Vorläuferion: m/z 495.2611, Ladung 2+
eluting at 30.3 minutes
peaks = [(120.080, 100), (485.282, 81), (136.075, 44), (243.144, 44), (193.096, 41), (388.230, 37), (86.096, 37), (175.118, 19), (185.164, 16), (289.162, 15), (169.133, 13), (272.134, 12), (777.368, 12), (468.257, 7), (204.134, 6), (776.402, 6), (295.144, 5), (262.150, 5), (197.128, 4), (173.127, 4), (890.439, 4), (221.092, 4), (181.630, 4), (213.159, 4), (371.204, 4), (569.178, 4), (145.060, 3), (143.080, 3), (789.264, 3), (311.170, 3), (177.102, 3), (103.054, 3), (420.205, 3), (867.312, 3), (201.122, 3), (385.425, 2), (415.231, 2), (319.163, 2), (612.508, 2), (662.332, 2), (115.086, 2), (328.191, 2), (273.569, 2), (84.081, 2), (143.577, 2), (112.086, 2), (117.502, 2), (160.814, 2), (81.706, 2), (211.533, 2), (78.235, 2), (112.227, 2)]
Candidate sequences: {"VLDELTDGK": "probable, 90%"}
Chemical formula: C42H72N10O17 | Share of listed intensity explained: 15% | Bond coverage: 6 of 8 | Measured neutral mass: 988.508 Da | Order not fixed by the main ion series: E4-L5, G8-K9
Assigned peaks:
imm(K-NH3) 84.081
imm(L/I) 86.096
a2 185.164
y2 204.134
b2 213.159
y3 319.163
b3 328.191
y4 420.205
y6 662.332
y7 777.368
y8 890.439

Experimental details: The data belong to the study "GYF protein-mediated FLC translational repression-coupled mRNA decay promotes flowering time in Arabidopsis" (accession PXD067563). Derived from Arabidopsis thaliana. Recorded for this sample: material: seedlings; time: 1 week old; genotype: wild type; treatment: GFP-Trap pull-down; extract: GFP-Trap immunoprecipitate, on-bead digest. Digestion: trypsin. For these measurements the instrument was Orbitrap Eclipse and fragmentation was done by HCD.